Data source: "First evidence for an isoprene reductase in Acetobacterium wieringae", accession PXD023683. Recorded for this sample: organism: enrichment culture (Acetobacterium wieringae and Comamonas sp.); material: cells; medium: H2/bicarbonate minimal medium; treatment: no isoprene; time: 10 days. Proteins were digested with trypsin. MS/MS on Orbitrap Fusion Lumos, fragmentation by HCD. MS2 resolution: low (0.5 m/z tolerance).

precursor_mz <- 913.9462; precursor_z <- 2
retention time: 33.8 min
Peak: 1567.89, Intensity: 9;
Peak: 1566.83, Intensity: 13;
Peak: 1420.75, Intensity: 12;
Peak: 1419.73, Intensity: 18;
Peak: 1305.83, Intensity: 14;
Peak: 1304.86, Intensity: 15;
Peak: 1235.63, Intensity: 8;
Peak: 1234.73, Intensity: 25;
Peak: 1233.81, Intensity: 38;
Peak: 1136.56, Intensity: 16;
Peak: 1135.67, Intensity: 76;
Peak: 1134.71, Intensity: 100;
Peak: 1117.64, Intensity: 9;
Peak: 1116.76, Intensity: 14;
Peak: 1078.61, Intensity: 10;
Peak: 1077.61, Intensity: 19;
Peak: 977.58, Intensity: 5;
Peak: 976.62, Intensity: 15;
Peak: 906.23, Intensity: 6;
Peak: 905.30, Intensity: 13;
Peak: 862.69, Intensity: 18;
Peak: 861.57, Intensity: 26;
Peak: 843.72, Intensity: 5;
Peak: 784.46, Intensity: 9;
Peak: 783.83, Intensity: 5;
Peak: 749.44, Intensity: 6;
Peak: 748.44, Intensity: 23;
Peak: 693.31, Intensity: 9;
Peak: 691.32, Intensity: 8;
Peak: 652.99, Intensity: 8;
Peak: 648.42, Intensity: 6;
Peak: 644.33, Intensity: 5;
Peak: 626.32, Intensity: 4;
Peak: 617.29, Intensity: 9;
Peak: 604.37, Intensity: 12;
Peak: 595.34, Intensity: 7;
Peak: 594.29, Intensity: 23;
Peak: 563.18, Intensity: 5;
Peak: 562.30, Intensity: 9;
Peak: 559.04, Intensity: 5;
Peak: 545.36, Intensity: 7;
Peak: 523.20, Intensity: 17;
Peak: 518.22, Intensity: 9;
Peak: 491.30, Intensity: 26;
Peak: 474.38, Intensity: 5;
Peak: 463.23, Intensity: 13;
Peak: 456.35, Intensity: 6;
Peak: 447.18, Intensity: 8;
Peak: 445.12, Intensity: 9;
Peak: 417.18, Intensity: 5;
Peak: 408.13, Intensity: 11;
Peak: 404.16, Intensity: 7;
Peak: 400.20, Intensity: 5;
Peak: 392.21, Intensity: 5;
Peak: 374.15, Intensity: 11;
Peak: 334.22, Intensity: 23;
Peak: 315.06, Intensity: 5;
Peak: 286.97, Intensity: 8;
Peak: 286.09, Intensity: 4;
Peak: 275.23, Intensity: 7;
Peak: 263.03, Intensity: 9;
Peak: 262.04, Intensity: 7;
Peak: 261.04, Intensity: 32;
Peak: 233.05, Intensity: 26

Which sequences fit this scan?
MEFDAVGTDLGSISEKK
ID confidence: very strong, 99%
Other candidates: nothing close

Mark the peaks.
275.23 is y2; 404.16 is y3; 491.30 is y4; 604.37 is y5; 691.32 is y6; 748.44 is y7; 861.57 is y8; 976.62 is y9; 1077.61 is y10; 1134.71 is y11; 1233.81 is y12; 617.29 is y12++; 1304.86 is y13; 652.99 is y13++; 1419.73 is y14; 1566.83 is y15; 783.83 is y15++; 261.04 is b2; 408.13 is b3; 523.20 is b4; 594.29 is b5; 693.31 is b6; 1136.56 is b11; 474.38 is y4-NH3; 233.05 is a2; 905.30 is prec-H2O++; 595.34 is b5 isotope; 749.44 is y7 isotope; 862.69 is y8 isotope; 977.58 is y9 isotope; 1078.61 is y10 isotope; 1135.67 is y11 isotope; 1234.73 is y12 isotope; 1305.83 is y13 isotope; 1420.75 is y14 isotope; 1567.89 is y15 isotope

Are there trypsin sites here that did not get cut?
Number missed: 1, directly after K16.